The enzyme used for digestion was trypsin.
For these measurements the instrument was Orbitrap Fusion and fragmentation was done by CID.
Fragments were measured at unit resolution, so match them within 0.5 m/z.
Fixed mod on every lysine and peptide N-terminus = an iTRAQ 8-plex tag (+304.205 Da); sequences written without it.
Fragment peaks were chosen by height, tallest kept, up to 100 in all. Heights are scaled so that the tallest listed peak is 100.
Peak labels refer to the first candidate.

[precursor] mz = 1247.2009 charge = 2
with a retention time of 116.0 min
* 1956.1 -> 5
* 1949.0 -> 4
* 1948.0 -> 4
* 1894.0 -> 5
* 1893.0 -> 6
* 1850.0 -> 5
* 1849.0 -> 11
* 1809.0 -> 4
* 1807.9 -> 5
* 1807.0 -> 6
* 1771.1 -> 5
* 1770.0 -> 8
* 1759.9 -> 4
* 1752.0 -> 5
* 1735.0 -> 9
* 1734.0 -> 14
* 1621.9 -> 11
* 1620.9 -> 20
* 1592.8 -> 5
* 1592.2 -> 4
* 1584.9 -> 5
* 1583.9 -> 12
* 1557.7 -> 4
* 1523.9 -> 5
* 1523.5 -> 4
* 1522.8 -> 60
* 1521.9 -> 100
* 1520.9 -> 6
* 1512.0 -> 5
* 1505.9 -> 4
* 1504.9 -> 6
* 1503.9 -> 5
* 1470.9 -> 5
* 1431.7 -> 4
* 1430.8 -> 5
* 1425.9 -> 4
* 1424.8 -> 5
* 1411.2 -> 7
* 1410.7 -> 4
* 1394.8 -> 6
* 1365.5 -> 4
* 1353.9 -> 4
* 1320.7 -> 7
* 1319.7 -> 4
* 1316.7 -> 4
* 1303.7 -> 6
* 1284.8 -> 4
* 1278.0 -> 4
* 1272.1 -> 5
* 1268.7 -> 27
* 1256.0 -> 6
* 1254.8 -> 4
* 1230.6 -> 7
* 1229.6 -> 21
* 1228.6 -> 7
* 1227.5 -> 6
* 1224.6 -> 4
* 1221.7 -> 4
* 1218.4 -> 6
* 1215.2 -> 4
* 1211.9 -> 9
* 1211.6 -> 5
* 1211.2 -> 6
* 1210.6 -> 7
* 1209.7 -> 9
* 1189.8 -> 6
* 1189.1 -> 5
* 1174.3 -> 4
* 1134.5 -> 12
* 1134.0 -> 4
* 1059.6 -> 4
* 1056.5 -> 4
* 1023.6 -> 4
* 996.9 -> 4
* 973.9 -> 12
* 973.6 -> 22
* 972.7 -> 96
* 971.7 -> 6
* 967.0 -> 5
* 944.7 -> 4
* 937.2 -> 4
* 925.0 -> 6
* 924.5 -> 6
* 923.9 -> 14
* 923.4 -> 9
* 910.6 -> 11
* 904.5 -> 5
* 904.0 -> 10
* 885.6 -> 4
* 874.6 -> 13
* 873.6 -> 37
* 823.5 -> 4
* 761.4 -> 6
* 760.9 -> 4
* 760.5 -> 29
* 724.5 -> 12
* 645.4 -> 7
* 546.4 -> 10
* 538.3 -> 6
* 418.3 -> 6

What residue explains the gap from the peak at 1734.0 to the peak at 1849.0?
The gap amounts to 115.0; the matching residue is aspartate (D) at residue mass 115.0.

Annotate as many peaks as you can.
538.3 [y2 +SK]; 724.5 [y4 +GE]; 823.5 [y5 +V]; 910.6 [y6 +S]; 1023.6 [y7 +I]; 1209.7 [y9 +GE]; 1424.8 [y11 +SQ]; 1521.9 [y12 +P]; 1620.9 [y13 +V]; 1734.0 [y14 +I]; 1849.0 [y15 +D]; 1948.0 [y16 +V]; 418.3 [b1 +L]; 546.4 [b2 +Q]; 645.4 [b3 +V]; 760.5 [b4 +D]; 873.6 [b5 +I]; 972.7 [b6 +V]; 1284.8 [b9 +PSQ]; 1470.9 [b11 +GE]; 1583.9 [b12 +I]; 1770.0 [b14 +SV]; 1956.1 [b16 +GE]; 1319.7 [y10-H2O]; 1320.7 [y10-NH3]; 1503.9 [y12-H2O]; 1504.9 [y12-NH3]; 1752.0 [b14-H2O]; 944.7 [a6]; 874.6 [b5 iso1]; 973.6 [b6 iso1]; 1210.6 [y9 iso1]; 1425.9 [y11 iso1]; 1505.9 [y12-NH3 iso1]; 1522.8 [y12 iso1]; 1584.9 [b12 iso1]; 1621.9 [y13 iso1]; 1735.0 [y14 iso1]; 1771.1 [b14 iso1]; 1850.0 [y15 iso1]; 1949.0 [y16 iso1]

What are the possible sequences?
LQVDIVPSQGEISVGESK (high)

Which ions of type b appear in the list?
b1, b2, b3, b4, b5, b6, b9, b11, b12, b14 and b16.

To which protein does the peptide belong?
Neural cell adhesion molecule 1 (Ncam1, P13595), residues 20 to 37.

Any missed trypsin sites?
None were missed.